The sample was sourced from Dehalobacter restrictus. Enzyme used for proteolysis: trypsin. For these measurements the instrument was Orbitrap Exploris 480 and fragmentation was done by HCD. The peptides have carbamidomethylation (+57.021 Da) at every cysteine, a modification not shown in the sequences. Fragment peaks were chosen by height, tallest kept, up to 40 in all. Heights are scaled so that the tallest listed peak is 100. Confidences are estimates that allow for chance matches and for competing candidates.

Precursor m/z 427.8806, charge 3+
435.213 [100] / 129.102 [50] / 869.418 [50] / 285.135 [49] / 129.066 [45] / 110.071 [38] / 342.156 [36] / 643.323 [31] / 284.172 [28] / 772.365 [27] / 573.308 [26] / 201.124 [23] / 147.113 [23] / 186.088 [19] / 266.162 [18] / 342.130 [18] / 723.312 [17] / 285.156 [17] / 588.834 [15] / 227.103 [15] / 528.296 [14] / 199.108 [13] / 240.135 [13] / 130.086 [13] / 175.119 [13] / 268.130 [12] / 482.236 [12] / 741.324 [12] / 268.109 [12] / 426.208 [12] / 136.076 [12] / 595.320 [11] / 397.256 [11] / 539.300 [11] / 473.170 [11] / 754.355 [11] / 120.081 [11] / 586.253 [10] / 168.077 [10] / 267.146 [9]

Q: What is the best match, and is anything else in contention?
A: GAQGVPEDMLHK
How sure: 99%

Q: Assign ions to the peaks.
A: 435.213 [y(7)^2+], 129.102 [y(1)-18], 869.418 [y(7)], 129.066 [b(2)], 110.071 [immonium H], 643.323 [y(5)], 284.172 [y(2)], 772.365 [y(6)], 147.113 [y(1)], 186.088 [int QG], 266.162 [y(2)-18], 342.130 [int PED], 723.312 [int PEDMLH], 285.156 [int QGV], 227.103 [int PE], 528.296 [y(4)], 199.108 [int PE-28], 130.086 [y(1)-17], 426.208 [y(7)-18^2+], 397.256 [y(3)], 473.170 [int PEDM], 754.355 [y(6)-18], 586.253 [int PEDML], 267.146 [y(2)-17]

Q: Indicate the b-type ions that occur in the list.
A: b2.

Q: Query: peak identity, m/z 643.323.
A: At m/z 643.323 the ion is y(5), which denotes the last 5 residues (DMLHK), charge 1+.

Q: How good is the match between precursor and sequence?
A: The error is +1.3 ppm relative to the theoretical m/z of 427.8801.